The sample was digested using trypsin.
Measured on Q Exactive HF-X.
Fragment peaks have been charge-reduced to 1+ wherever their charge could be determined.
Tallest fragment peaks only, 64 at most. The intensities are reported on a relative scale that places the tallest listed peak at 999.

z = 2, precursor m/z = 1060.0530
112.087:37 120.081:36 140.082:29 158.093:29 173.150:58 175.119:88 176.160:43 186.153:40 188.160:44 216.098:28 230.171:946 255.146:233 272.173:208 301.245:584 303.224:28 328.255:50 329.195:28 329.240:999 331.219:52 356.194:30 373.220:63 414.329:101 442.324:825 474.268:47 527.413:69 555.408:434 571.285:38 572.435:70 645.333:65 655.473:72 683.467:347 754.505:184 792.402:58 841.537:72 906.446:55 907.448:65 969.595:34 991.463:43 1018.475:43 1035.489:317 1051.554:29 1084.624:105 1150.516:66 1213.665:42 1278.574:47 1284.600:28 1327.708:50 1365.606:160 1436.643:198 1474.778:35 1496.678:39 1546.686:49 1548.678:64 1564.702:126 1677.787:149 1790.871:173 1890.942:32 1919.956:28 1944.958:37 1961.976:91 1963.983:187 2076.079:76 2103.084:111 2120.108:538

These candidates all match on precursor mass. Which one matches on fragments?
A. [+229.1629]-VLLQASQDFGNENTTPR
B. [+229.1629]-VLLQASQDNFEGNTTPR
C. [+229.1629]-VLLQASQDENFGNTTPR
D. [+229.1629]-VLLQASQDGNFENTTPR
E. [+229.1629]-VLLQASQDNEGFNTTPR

Final answer: C, [+229.1629]-VLLQASQDENFGNTTPR.

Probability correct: 99%
Peak labels:
mz,ion
112.087,imm R-NH3
120.081,imm F
158.093,y1-NH3
175.119,y1
216.098,internal SQ
230.171,tag ion
255.146,y2-NH3
272.173,y2
301.245,a1
329.240,b1
356.194,y3-NH3
373.220,y3
414.329,a2
442.324,b2
474.268,y4
527.413,a3
555.408,b3
571.285,y5-NH3
645.333,y6
655.473,a4
683.467,b4
754.505,b5
792.402,y7
841.537,b6
906.446,y8
969.595,b7
1035.489,y9
1084.624,b8
1150.516,y10
1213.665,b9
1278.574,y11
1327.708,b10
1365.606,y12
1436.643,y13
1474.778,b11
1546.686,y14-H2O
1564.702,y14
1677.787,y15
1790.871,y16